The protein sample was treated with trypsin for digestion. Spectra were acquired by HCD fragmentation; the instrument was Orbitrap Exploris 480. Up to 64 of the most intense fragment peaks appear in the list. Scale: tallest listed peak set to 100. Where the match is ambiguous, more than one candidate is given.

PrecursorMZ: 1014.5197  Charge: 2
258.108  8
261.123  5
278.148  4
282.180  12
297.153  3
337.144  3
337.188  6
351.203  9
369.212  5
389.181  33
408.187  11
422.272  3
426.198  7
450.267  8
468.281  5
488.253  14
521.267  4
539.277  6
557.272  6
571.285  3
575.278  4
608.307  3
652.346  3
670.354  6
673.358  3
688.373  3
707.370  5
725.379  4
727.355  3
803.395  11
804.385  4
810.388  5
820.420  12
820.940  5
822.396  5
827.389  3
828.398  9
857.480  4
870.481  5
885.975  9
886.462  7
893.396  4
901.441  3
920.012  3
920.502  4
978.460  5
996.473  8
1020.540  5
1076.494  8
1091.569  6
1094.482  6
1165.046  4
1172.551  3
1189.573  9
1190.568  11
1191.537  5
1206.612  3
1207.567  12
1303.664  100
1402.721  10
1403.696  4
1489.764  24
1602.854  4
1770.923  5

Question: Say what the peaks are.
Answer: {"673.358": "y6", "857.480": "y8 +AI", "1020.540": "y9 +Y", "1091.569": "y10 +A", "1206.612": "y11 +D", "1303.664": "y12 +P", "652.346": "y12^2+", "1402.721": "y13 +V", "1489.764": "y14 +S", "1602.854": "y15 +L", "1770.923": "y17 +PA", "885.975": "y17^2+", "258.108": "b2 +EQ", "426.198": "b4 +PA", "539.277": "b5 +L", "725.379": "b7 +SV", "1189.573": "y11-NH3", "337.144": "b3-H2O", "408.187": "b4-H2O", "521.267": "b5-H2O", "608.307": "b6-H2O", "707.370": "b7-H2O", "282.180": "internal PAL", "297.153": "internal QPA", "369.212": "internal PALS", "468.281": "internal PALSV", "1190.568": "y11-NH3 isotope"}

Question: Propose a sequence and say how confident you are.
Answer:
1. EQPALSVPDAYAIQEAGIR (confidence 0.99)

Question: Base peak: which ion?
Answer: m/z 1303.664, ion y12, the last 12 residues (PDAYAIQEAGIR), charge 1+.

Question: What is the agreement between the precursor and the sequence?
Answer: Computed m/z 1014.5235, giving -3.7 ppm error.

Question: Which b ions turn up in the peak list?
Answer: b2, b4, b5 and b7.